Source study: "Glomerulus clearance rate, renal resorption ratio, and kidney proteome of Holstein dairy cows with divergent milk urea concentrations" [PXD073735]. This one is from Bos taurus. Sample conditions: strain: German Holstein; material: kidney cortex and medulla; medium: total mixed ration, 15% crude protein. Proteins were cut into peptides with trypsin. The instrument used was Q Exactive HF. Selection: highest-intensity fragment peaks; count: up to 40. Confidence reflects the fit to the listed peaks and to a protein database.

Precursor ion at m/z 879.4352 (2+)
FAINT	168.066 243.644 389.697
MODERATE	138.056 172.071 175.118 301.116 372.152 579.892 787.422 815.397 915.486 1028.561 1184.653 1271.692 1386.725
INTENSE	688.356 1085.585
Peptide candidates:
#1 DGQADSVGLQVGDEIVR (prob. 99%)
Chemical formula: C72H120N22O29 | Mass error: -1.9 ppm | Share of listed intensity explained: 77% | Cleavages seen: 10 of 16 | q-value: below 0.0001 | Source protein: Harmonin (USH1C, Q3MHQ0) | Neutral mass: 1756.856 Da | Residues whose order the peaks leave open: D1-Q3, G12-V16
Ions assigned: 1085.585 y10; 688.356 y6; 915.486 y8; 787.422 y7; 1271.692 y12; 1386.725 y13; 301.116 b3; 175.118 y1; 1184.653 y11; 372.152 b4; 1028.561 y9